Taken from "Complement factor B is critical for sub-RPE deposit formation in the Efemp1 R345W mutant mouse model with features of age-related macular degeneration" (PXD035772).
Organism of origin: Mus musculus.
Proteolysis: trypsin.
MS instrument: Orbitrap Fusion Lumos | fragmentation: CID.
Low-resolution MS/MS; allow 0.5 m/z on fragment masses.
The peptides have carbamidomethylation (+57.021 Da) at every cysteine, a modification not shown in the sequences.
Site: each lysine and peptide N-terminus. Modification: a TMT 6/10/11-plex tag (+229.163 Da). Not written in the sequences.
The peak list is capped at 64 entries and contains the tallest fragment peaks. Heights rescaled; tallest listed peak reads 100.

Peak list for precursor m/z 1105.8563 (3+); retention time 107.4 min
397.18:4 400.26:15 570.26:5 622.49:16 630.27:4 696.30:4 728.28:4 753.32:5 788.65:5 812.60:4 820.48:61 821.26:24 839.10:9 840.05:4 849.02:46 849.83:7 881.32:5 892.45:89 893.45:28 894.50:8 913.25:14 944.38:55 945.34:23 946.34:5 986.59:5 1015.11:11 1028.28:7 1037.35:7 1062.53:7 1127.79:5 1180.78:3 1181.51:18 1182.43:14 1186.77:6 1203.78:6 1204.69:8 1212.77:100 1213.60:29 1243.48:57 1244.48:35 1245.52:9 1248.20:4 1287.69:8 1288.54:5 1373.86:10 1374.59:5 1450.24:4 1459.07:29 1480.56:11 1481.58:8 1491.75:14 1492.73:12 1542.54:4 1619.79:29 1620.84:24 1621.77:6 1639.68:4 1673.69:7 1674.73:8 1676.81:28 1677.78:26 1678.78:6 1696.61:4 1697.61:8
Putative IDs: {"GLP[Oxidation]GPPGAP[Oxidation]GPQGFQGPP[Oxidation]GEP[Oxidation]GEP[Oxidation]GGSGPM[Oxidation]GPR": "20%", "GLP[Oxidation]GPPGAP[Oxidation]GPQGFQGPP[Oxidation]GEP[Oxidation]GEP[Oxidation]GGSGP[Oxidation]MGPR": "5%", "GLP[Oxidation]GPPGAP[Oxidation]GPQGFQGPP[Oxidation]GEP[Oxidation]GEP[Oxidation]GGSGPMGP[Oxidation]R": "5%"}
The doubt is over which residue is modified.
Neutral mass: 3314.547 Da
Fragment matches (top candidate): b2 400.26 | b4 570.26 | y13++ 622.49 | y6 630.27 | y17++ 820.48 | b16++ 839.10 | y18++ 849.02 | b8 892.45 | b8 isotope 893.45 | y19++ 913.25 | y10 944.38 | y10 isotope 945.34 | y20++ 986.59 | y21++ 1015.11 | b10 1062.53 | b23++ 1186.77 | y25++ 1212.77 | y13 1243.48 | y13 isotope 1244.48 | y26++ 1248.20 | b12 1287.69 | b12 isotope 1288.54 | y29++ 1373.86 | y31++ 1459.07 | b14 1491.75 | b14 isotope 1492.73 | y16 1542.54 | b15 1619.79 | b15 isotope 1620.84 | y17 1639.68 | b16 1676.81 | b16 isotope 1677.78 | y18 1696.61